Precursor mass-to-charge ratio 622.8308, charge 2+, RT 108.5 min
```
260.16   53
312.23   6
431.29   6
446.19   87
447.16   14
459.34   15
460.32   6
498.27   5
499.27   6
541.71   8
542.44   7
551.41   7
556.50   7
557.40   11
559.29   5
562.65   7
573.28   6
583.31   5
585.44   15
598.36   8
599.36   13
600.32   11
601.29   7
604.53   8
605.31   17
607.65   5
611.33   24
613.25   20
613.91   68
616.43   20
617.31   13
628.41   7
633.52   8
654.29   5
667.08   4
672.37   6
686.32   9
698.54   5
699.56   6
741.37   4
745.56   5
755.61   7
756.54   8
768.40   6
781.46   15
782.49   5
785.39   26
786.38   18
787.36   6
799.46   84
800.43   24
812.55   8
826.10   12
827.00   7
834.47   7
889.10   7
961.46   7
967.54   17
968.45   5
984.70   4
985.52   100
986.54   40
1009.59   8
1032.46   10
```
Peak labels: 260.16 -> y3+; 446.19 -> y4+; 559.29 -> y5+; 672.37 -> y6+; 961.46 -> y9+; 1032.46 -> y10+; 573.28 -> b6+; 686.32 -> b7+; 799.46 -> b8+; 985.52 -> b9+; 654.29 -> y6-H2O+; 781.46 -> b8-H2O+; 967.54 -> b9-H2O+; 613.91 -> p-H2O++; 447.16 -> y4+ M+1; 782.49 -> b8-H2O+ M+1; 800.43 -> b8+ M+1; 968.45 -> b9-H2O+ M+1; 986.54 -> b9+ M+1
Rank 1: VIASSDLIWPSG [high, 99%]
Modifications: none; Backbone bonds with an ion: 6 of 11; From protein: Pro-epidermal growth factor (EGF, P01133); Protein positions: 635-646; Peptide ends: one end was not made by the enzyme; Order not fixed by the main ion series: V1-I2, S4-D6, P10-G12

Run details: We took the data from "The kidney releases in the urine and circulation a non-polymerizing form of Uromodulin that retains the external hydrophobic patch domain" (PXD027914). In terms of species, the sample is from Homo sapiens. Conditions of this sample: method: Orbitrap Fusion Lumos, chymotrypsin digest, CID. Cleavage enzyme: chymotrypsin. MS/MS fragmentation: CID. MS2 resolution: low (0.5 m/z tolerance).